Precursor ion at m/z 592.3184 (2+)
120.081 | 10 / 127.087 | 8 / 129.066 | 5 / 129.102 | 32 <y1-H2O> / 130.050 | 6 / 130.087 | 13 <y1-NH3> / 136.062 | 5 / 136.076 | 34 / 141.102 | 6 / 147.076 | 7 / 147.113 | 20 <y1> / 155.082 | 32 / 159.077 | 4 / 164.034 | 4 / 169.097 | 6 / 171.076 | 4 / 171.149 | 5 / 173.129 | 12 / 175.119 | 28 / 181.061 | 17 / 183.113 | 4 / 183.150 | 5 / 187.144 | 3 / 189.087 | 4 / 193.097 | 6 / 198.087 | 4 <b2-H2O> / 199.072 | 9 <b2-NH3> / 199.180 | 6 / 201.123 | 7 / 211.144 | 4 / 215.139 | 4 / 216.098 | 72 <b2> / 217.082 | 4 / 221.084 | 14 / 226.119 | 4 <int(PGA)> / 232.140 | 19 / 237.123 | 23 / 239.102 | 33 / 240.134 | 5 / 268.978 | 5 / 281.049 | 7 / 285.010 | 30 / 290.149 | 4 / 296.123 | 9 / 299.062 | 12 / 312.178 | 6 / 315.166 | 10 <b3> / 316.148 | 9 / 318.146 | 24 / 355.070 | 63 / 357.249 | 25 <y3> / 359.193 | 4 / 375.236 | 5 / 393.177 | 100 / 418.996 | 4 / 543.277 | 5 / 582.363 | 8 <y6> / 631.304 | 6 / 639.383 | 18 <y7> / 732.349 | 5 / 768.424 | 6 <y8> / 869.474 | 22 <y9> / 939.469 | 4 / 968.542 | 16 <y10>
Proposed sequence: SQVTEGPGAPIK
Assignment confidence: high, 99%
PTMs: none
Calculated monoisotopic mass: 1182.6245 Da
Mass error: -1.9 ppm
Bonds covered: 7 of 11
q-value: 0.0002
Measured neutral mass: 1182.622 Da
Cleavage: one end was not made by the enzyme
Residues whose order the peaks leave open: S1-Q2, P7-A9, P10-I11

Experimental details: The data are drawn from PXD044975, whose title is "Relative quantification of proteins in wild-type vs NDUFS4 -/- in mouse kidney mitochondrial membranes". Source species: Mus musculus. Sample conditions: material: kidney mitochondrial membranes; genotype: wild type; health: healthy; time: age 4-5 weeks. Peptides were produced with trypsin as the protease. Precursors were fragmented using HCD; instrument: Q Exactive HF.